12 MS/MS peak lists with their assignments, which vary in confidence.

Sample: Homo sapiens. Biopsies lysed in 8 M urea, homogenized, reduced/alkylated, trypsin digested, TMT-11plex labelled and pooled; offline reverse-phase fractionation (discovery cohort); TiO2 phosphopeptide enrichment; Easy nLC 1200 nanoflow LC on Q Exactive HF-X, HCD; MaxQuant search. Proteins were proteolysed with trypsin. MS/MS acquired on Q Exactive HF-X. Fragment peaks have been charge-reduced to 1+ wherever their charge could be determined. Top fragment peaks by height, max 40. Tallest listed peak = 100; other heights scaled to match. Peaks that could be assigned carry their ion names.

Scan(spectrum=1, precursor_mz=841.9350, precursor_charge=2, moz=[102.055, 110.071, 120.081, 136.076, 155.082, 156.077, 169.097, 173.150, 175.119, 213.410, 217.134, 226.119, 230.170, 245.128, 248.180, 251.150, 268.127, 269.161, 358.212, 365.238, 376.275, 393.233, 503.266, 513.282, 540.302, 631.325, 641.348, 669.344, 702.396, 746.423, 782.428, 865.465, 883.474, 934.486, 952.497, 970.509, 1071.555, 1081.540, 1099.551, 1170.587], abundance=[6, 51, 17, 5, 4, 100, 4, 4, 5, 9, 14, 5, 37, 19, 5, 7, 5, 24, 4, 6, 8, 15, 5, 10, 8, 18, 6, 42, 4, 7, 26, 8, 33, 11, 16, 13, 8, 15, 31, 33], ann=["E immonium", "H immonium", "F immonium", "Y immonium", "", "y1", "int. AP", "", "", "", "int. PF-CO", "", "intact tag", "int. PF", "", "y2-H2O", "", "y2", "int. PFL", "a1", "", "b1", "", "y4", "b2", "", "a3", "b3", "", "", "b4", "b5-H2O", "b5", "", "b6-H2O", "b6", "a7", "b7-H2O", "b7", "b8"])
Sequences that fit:
  [TMT6plex]-YFEITSEAPFLH (very high)
Matched intensity: 86% | Bonds covered: 10 of 11 | Specificity: one end was not made by the enzyme | Residues whose order the peaks leave open: P9-F10

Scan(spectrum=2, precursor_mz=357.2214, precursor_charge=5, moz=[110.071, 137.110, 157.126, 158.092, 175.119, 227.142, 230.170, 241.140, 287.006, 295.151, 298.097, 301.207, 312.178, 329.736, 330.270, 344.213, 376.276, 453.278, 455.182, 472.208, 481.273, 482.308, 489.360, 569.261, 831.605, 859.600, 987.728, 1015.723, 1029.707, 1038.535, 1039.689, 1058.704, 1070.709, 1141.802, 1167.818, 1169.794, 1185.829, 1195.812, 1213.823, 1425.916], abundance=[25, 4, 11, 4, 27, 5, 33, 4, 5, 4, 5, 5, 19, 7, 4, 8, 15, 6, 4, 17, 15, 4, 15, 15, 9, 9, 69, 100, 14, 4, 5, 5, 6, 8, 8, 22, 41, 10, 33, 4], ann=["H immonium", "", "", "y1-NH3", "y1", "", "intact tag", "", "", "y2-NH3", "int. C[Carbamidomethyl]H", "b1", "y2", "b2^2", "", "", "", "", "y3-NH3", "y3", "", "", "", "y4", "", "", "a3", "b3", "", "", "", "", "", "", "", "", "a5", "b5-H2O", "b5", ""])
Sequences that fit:
  [TMT6plex]-AK[TMT6plex]K[TMT6plex]PTPC[Carbamidomethyl]HR (very high)
Matched intensity: 69% | Bonds covered: 7 of 8 | Specificity: one end was not made by the enzyme | Residues whose order the peaks leave open: P4-T5

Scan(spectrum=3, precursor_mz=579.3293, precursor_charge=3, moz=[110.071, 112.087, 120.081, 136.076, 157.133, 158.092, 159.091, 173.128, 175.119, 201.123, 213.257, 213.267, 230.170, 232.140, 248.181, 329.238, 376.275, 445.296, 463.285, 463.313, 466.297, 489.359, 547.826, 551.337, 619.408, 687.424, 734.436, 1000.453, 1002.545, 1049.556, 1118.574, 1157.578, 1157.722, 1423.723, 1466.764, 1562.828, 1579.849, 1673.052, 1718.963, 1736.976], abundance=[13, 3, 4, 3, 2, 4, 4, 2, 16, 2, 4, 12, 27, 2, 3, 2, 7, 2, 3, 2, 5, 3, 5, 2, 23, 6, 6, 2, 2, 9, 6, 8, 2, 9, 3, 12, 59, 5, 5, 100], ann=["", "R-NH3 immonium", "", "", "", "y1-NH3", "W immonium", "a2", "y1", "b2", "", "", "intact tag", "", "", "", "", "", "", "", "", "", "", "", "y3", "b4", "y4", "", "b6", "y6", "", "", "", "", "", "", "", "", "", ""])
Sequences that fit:
  LSK[TMT6plex]EWEDSK[TMT6plex]R (very high)
Matched intensity: 26% | Bonds covered: 5 of 9 | Residues whose order the peaks leave open: L1-S2, K3-E4, W5-E6, S8-K9

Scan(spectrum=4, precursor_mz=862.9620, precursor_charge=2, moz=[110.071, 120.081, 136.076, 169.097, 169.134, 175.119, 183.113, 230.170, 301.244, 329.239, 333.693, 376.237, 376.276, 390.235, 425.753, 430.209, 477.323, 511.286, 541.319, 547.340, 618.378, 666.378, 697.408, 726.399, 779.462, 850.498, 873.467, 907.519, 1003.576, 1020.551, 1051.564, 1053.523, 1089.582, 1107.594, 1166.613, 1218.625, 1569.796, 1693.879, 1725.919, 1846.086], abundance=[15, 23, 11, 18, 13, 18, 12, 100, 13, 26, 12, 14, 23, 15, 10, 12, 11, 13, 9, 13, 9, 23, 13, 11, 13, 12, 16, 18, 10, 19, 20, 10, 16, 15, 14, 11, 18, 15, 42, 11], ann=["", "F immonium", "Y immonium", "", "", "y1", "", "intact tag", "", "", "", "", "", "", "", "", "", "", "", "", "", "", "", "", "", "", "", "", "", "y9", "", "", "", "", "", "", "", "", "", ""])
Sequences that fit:
  [TMT6plex]-FNVDNGYLEGLVR (low)

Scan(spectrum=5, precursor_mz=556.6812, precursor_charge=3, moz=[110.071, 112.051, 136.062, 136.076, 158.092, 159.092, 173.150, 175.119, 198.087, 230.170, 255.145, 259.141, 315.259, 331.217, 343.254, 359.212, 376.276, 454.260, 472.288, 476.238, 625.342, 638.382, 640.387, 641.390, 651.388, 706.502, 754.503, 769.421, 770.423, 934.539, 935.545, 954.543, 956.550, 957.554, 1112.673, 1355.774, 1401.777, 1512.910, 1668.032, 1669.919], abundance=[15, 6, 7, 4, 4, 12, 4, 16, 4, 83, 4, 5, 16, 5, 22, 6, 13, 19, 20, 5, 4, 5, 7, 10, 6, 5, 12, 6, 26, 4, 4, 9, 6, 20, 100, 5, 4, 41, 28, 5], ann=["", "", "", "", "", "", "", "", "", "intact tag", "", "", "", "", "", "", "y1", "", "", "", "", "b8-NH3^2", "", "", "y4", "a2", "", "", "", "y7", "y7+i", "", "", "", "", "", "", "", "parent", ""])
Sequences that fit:
  [TMT6plex]-FK[TMT6plex]PSVSTSK[TMT6plex] (moderate)

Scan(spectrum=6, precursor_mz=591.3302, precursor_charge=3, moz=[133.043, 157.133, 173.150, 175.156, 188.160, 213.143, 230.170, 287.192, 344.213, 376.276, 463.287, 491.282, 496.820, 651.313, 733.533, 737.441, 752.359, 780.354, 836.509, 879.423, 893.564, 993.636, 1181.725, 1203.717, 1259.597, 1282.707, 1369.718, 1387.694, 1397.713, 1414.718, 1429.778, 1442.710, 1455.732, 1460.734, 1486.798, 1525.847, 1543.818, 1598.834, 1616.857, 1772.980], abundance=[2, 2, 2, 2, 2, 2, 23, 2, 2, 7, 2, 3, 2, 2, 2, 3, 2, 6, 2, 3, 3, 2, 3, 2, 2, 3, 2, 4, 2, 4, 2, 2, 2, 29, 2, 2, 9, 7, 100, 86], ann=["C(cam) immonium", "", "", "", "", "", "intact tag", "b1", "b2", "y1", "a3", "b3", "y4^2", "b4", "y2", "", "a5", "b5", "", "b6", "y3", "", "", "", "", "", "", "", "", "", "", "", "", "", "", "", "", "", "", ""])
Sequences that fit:
  [TMT6plex]-GGFC[Carbamidomethyl]EVC[Carbamidomethyl]K[TMT6plex]K[TMT6plex] (high)
Matched intensity: 17% | Bonds covered: 8 of 8 | Specificity: one end was not made by the enzyme | Residues whose order the peaks leave open: none

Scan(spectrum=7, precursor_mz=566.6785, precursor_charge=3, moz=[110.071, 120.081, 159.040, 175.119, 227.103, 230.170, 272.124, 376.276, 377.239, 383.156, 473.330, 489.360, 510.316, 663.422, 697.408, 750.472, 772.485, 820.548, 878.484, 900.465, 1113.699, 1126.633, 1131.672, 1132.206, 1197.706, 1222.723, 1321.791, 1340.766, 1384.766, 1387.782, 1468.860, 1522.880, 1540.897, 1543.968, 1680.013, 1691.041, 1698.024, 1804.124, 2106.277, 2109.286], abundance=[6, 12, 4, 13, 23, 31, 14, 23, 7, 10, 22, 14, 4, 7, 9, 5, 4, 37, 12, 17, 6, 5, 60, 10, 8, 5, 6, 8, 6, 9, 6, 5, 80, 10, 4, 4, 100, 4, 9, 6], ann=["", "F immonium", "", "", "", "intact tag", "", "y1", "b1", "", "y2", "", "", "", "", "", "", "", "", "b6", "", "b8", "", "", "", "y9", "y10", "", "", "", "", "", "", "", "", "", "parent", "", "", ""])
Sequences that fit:
  [TMT6plex]-FVSISDLLVPK[TMT6plex] with a sodium ion in place of a proton (+21.982 Da); the site is not settled (high)

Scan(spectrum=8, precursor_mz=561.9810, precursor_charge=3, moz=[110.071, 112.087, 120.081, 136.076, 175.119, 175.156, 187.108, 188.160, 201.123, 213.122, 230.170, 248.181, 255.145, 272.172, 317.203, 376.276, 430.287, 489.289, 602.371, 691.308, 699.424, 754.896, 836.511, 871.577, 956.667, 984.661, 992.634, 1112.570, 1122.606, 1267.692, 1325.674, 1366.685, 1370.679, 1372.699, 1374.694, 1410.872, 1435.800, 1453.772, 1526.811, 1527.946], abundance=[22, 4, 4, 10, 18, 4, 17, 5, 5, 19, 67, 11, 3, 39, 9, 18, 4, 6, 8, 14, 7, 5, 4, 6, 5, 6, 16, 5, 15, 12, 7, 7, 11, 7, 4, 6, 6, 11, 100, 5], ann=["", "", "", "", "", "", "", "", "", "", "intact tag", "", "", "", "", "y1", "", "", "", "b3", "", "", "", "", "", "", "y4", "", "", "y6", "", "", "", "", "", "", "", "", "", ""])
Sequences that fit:
  [TMT6plex]-WC[Carbamidomethyl]DVC[Carbamidomethyl]K[TMT6plex]K[TMT6plex] as its M+1 isotope (very low)

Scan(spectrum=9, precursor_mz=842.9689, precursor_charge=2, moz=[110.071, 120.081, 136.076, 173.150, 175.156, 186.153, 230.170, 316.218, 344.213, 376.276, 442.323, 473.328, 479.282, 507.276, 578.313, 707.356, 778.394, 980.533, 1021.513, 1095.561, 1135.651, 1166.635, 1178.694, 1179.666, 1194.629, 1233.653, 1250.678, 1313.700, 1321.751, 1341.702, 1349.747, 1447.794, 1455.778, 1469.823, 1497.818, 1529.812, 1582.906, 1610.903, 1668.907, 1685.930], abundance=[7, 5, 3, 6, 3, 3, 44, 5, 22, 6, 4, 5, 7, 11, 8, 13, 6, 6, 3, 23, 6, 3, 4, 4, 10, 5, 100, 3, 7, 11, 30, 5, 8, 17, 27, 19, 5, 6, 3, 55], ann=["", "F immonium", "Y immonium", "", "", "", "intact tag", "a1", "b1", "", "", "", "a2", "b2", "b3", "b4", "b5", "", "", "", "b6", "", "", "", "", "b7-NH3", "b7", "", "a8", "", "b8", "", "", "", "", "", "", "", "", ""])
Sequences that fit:
  [TMT6plex]-NYAEAK[TMT6plex]DVFLG (very high)
Matched intensity: 52% | Bonds covered: 8 of 10 | Specificity: one end was not made by the enzyme | Residues whose order the peaks leave open: F9-G11

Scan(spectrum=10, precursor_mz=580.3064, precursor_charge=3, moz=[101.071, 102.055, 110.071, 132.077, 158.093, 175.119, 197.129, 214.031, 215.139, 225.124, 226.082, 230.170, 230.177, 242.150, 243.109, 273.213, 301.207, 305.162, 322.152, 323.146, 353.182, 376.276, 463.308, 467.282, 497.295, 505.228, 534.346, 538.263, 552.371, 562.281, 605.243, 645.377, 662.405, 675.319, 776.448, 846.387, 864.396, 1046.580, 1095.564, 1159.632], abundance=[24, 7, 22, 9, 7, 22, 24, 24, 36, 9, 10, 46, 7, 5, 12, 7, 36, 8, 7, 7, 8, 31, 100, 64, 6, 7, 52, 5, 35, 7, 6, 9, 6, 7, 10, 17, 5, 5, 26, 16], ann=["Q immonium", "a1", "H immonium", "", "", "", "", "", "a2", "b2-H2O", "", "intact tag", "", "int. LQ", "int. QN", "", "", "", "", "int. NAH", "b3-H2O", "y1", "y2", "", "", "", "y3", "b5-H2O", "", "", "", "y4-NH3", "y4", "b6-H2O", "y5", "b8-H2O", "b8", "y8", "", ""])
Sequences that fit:
  ELQNAHNGVNQASK[TMT6plex] (very high)
Matched intensity: 57% | Bonds covered: 7 of 13 | Residues whose order the peaks leave open: E1-H6, N7-G8

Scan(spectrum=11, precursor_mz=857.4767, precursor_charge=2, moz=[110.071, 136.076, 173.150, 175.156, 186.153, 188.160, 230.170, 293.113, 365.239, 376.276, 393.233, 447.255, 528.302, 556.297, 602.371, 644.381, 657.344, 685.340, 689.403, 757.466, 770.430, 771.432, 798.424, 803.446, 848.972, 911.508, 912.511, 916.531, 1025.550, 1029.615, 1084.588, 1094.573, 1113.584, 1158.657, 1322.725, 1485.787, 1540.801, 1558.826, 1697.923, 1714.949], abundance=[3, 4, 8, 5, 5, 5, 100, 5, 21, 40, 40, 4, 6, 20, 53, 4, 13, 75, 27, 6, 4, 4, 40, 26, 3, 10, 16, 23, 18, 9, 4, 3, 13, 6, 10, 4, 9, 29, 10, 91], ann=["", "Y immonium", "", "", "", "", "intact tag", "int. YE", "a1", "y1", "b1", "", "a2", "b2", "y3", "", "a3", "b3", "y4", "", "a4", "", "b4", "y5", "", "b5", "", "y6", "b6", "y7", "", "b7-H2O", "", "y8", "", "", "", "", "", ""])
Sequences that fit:
  [TMT6plex]-YYEILNSPEK[TMT6plex] (very high)
Matched intensity: 70% | Bonds covered: 8 of 9 | Specificity: one end was not made by the enzyme | Residues whose order the peaks leave open: P8-E9

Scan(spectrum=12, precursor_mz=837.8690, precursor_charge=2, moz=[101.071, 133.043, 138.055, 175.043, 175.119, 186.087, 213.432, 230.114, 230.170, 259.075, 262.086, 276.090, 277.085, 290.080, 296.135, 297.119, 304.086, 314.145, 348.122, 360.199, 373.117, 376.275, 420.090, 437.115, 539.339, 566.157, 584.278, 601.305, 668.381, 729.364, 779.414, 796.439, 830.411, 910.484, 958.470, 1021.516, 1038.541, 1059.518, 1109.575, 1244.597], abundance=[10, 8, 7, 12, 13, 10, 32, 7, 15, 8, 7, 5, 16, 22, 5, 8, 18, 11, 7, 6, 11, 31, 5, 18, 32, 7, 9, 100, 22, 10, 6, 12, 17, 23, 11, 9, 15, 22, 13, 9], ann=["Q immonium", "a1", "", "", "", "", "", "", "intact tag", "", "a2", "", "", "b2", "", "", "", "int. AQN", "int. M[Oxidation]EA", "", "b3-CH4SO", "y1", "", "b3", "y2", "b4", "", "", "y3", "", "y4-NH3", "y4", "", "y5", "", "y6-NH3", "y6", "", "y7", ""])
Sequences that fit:
  C[Carbamidomethyl]EM[Oxidation]EAQNQEYK[TMT6plex] (very high)
Matched intensity: 46% | Bonds covered: 9 of 10 | Residues whose order the peaks leave open: C1-E2